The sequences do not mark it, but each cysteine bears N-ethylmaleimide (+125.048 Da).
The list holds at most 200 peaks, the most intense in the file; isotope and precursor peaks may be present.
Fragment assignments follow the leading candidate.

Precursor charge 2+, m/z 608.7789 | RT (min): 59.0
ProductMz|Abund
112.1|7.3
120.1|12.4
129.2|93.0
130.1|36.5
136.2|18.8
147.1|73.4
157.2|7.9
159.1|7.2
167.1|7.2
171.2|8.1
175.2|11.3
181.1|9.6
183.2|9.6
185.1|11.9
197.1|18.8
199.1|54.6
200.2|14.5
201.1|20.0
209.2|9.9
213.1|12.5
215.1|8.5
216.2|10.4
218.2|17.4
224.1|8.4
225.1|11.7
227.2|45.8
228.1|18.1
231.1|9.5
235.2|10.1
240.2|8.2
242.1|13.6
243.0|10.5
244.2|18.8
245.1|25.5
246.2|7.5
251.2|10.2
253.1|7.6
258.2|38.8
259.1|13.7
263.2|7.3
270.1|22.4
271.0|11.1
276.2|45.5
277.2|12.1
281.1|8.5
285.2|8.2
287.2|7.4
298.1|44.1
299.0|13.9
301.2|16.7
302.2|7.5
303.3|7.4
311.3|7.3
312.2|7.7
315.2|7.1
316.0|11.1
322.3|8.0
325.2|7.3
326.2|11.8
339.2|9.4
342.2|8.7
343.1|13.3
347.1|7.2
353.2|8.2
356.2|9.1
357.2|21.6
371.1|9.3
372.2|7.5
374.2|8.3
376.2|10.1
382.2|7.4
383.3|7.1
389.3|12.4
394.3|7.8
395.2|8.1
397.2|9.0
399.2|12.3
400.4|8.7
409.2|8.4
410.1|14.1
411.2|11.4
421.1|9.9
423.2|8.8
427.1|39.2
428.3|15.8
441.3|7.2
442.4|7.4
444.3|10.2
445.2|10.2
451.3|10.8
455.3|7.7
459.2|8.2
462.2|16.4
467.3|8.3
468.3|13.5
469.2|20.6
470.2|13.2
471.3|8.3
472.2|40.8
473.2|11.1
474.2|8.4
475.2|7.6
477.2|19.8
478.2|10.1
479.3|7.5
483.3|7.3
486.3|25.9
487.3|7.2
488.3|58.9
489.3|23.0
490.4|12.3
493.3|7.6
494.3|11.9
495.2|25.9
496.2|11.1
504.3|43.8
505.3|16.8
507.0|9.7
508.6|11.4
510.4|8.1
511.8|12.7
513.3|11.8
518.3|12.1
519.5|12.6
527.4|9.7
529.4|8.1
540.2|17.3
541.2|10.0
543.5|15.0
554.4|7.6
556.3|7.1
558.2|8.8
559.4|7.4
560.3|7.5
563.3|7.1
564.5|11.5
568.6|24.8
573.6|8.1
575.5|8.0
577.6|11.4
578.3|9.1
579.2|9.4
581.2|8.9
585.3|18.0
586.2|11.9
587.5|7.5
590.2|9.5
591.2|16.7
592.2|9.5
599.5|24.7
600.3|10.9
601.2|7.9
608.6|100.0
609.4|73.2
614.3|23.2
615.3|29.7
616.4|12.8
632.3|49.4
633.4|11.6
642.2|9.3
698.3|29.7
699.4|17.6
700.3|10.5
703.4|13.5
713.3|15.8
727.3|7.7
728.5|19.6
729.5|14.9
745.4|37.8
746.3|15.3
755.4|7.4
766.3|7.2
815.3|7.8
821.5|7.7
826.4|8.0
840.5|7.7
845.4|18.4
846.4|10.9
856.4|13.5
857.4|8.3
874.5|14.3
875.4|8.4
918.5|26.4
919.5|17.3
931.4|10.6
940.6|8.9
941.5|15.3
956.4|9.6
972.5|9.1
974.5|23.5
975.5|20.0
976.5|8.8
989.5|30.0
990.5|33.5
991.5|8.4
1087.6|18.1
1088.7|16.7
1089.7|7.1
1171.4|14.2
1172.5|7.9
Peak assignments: 129.2 is y1-H2O | 147.1 is y1 | 632.3 is y5 | 276.2 is y2 | 504.3 is y4 | 472.2 is b3 | 258.2 is y2-H2O | 745.4 is y6 | 201.1 is a1 | 585.3 is b4 | 505.3 is y4 isotope | 713.3 is b5 | 746.3 is y6 isotope | 941.5 is b7 | 874.5 is y7 | 343.1 is b2 | 389.3 is y3 | 633.4 is y5 isotope | 473.2 is b3 isotope | 875.4 is y7 isotope | 325.2 is b2-H2O | 315.2 is a2
Top hit: CNELQDIEK (firm, 99%)
Theoretical neutral mass: 1215.5442 Da | Mass error: -0.7 ppm | Intensity explained: 20% | Bonds covered: 7 of 8 | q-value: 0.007 | Neutral mass: 1215.543 Da | Residues the ladder does not order: C1-N2

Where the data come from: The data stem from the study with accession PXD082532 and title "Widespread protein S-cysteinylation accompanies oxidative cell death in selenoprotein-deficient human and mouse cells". The study covers Homo sapiens and Mus musculus. Recorded for this sample: extract: in-gel tryptic digest. Proteolysis was carried out with trypsin. These are HCD spectra acquired on Orbitrap Fusion Lumos. Fragment tolerance: 0.5 m/z.